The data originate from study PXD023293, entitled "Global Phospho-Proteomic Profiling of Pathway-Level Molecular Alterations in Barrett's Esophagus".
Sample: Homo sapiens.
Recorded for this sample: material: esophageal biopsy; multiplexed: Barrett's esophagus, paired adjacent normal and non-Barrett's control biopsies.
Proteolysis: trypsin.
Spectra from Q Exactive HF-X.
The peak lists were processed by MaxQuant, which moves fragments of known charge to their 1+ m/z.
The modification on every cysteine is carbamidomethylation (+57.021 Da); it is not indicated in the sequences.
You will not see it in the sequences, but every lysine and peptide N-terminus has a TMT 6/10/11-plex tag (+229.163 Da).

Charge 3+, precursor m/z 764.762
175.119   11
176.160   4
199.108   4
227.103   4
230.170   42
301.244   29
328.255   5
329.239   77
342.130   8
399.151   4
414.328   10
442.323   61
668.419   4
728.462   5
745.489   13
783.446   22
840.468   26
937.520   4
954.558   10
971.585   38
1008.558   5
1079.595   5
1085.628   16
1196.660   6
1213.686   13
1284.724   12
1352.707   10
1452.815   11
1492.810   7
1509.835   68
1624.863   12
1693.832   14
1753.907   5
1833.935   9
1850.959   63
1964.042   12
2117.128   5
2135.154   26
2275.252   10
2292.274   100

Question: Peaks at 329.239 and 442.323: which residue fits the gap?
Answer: The residue matching the gap of 113.084 is leucine or isoleucine (L/I), residue mass 113.084.

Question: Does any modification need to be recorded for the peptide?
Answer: No.

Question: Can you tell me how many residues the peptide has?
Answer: 17 amino acid residues.

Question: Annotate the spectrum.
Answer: 175.12 = y1 +R, 745.49 = y4 +NVK, 971.59 = y6 +PE, 1085.63 = y7 +N, 1213.69 = y8 +Q, 1284.72 = y9 +A, 1452.82 = y11 +PA, 1509.84 = y12 +G, 1624.86 = y13 +D, 1753.91 = y14 +E, 1850.96 = y15 +P, 1964.04 = y16 +I, 329.24 = b1 +V, 442.32 = b2 +I, 668.42 = b4 +PE, 783.45 = b5 +D, 840.47 = b6 +G, 937.52 = b7 +P, 1008.56 = b8 +A, 1079.60 = b9 +A, 728.46 = y4-NH3, 954.56 = y6-NH3, 1196.66 = y8-NH3, 1492.81 = y12-NH3, 1833.94 = y15-NH3, 301.24 = a1, 414.33 = a2, 2292.27 = precursor, 199.11 = internal PE-CO, 227.10 = internal PE, 342.13 = internal PED, 399.15 = internal PEDG, 230.17 = tag ion

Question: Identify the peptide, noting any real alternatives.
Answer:
  VIPEDGPAAQNPENVKR	almost certain

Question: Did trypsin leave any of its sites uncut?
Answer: The enzyme failed to cut after K16, giving a count of 1.

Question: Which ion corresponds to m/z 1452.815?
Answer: The peak at m/z 1452.815 is y11: the last 11 residues (PAAQNPENVKR), charge 1+.